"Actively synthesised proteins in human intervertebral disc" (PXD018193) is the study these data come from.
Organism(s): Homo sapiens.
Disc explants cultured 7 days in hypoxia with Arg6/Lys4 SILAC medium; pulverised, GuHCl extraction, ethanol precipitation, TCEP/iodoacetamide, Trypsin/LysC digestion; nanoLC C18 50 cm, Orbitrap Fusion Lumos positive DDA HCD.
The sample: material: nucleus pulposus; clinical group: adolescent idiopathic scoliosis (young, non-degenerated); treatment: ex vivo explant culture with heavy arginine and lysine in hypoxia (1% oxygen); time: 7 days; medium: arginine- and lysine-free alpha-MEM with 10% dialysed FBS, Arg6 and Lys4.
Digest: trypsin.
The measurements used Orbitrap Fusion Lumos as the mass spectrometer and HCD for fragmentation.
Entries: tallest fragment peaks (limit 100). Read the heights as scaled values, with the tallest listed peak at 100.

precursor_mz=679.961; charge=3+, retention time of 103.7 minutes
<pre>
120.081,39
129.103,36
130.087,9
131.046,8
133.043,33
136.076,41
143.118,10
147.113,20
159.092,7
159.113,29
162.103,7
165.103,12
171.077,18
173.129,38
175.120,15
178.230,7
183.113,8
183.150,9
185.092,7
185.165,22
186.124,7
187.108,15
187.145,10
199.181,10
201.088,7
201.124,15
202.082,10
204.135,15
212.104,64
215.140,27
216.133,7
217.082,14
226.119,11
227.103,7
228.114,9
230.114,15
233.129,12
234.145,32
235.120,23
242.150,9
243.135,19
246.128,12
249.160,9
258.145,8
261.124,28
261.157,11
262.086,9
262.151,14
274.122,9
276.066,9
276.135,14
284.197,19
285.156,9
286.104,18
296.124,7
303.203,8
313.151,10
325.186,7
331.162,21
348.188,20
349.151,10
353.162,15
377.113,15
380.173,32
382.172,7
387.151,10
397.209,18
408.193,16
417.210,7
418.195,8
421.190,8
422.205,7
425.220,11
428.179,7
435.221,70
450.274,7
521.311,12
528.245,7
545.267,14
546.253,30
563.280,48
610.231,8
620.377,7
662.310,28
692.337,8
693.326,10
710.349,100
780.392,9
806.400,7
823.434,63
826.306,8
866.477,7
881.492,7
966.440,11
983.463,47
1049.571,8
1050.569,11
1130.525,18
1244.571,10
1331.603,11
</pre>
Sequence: (carb)-SVTDC(cam)TSNFC(cam)LFQSNSK (confidence 90%)
Calculated monoisotopic mass: 2036.8568 Da; Intensity explained: 56%; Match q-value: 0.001; Observed mass: 2036.861 Da
Peak identities: 120.08 -> imm(F); 129.10 -> y1-H2O; 130.09 -> y1-NH3; 131.05 -> b1; 133.04 -> imm(C(cam)); 147.11 -> y1; 173.13 -> int. VT-CO; 183.11 -> int. VT-H2O; 201.12 -> int. VT; 202.08 -> int. SN; 212.10 -> b2-H2O; 216.13 -> y2-H2O; 217.08 -> int. TD; 230.11 -> b2; 234.15 -> y2; 246.13 -> int. C(cam)L-CO; 262.09 -> int. C(cam)T; 274.12 -> int. C(cam)L; 276.07 -> int. DC(cam); 276.14 -> int. FQ; 313.15 -> b3-H2O; 331.16 -> b3; 348.19 -> y3; 349.15 -> int. SNF; 377.11 -> int. TDC(cam); 417.21 -> y4-H2O; 418.20 -> y4-NH3; 421.19 -> int. FC(cam)L; 428.18 -> b4-H2O; 435.22 -> y4; 545.27 -> y5-H2O; 546.25 -> y5-NH3; 563.28 -> y5; 692.34 -> y6-H2O; 693.33 -> y6-NH3; 710.35 -> y6; 806.40 -> y7-NH3; 823.43 -> y7; 966.44 -> y8-NH3; 983.46 -> y8; 1130.53 -> y9; 1244.57 -> y10; 1331.60 -> y11